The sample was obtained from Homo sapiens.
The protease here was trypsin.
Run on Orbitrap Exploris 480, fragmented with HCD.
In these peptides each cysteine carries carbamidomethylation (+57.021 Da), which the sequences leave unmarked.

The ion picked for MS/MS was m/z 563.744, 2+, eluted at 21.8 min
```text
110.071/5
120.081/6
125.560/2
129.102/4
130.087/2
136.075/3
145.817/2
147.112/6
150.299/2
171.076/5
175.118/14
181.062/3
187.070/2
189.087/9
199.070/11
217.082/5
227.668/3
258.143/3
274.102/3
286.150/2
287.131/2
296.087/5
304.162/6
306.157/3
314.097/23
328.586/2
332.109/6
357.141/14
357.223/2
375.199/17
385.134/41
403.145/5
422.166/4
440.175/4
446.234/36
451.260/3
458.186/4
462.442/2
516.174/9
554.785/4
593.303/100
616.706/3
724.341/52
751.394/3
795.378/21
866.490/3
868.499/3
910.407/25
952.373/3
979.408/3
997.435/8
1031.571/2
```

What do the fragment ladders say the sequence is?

The precursor sits at m/z 563.744 with charge 2+, so the neutral mass is 1125.473 Da.

In the y series, reading runs from the C-terminus and begins at water plus a proton (19.018):
y1 175.118: +156.100 = R
y2 304.162: +129.044 = E
y3 375.199: +71.037 = A
y4 446.234: +71.035 = A
y5 593.303: +147.069 = F
y6 724.341: +131.038 = M
y7 795.378: +71.037 = A
y8 910.407: +115.029 = D
y9 997.435: +87.028 = S
Last y ion to whole peptide (MH+): 129.05 = E

Starting from a proton (1.007), the b series reads from the N-terminus:
b2 217.082: +216.075 = a gap consistent with D + T, or E + S
b3 332.109: +115.027 = D
b4 403.145: +71.036 = A
b? 952.373: +549.228 = a gap that this step does not resolve
Interval from the last b ion to the full peptide (MH+ less H2O): 156.10 = R

The sequence assigned to this spectrum is ESDAMFAAER, and its computed mass is 1125.476 Da.

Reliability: confident, 99%
Assigned peaks:
120.081	Imm-F
175.118	y1
187.070	int(DA)
189.087	a2
199.070	b2-H2O
217.082	b2
274.102	int(SDA)
286.150	y2-H2O
287.131	y2-NH3
304.162	y2
314.097	b3-H2O
332.109	b3
375.199	y3
385.134	b4-H2O
403.145	b4
446.234	y4
516.174	b5-H2O
593.303	y5
724.341	y6
795.378	y7
910.407	y8
952.373	b9
997.435	y9